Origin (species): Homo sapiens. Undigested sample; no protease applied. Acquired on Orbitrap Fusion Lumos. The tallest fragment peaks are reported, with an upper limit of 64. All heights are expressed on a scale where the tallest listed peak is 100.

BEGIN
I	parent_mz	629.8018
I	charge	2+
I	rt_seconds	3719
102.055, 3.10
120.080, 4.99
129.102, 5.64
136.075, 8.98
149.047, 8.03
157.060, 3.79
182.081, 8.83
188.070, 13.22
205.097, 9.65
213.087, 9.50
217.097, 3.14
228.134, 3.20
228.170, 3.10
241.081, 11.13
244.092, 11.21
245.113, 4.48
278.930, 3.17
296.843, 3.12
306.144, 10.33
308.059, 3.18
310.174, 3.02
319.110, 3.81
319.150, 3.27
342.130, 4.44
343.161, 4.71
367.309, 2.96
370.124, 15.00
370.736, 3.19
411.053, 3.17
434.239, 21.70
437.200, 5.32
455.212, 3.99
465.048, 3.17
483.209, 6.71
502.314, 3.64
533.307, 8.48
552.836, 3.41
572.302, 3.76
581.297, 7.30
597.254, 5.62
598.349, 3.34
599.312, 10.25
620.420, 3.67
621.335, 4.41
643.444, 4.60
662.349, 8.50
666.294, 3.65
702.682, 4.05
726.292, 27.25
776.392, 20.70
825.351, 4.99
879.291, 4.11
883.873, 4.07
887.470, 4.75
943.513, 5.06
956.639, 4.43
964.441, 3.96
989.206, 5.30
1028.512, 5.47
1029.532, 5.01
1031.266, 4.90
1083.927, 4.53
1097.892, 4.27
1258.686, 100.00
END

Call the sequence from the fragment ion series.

A precursor at m/z 629.8018 with charge 2+ means a neutral mass of 1257.589 Da.

y series, C-terminal residue first, counted from water plus a proton (19.018):
y1 205.097: +186.079 = W
y2 306.144: +101.047 = T
y3 434.239: +128.095 = K
y4 533.307: +99.068 = V
y5 662.349: +129.042 = E
y6 776.392: +114.043 = N
MH+ exceeds the last y ion by 482.20, corresponding to a gap, not read here

Reading from the N-terminal end, the b series starts at a proton (1.007):
b2 241.081: +240.074 = a mass that would fit C + H
b3 370.124: +129.043 = E
b4 483.209: +113.085 = L/I
b5 597.254: +114.045 = N
b6 726.292: +129.038 = E

Partial sequence: [240.074 Da]ELNEVKTW. L = Leu or Ile.

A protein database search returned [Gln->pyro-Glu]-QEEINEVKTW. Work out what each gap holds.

[Gln->pyro-Glu]-QE accounts for the 240.074 gap (calc. 240.075).
Its calculated mass is 1257.588 Da, and the precursor gives 1257.589.

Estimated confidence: 99%
Ions assigned:
m/z 102.055: immonium E
m/z 205.097: y1
m/z 213.087: a2
m/z 241.081: b2
m/z 306.144: y2
m/z 342.130: a3
m/z 343.161: internal-NEV
m/z 370.124: b3
m/z 434.239: y3
m/z 455.212: a4
m/z 483.209: b4
m/z 533.307: y4
m/z 597.254: b5
m/z 662.349: y5
m/z 726.292: b6
m/z 776.392: y6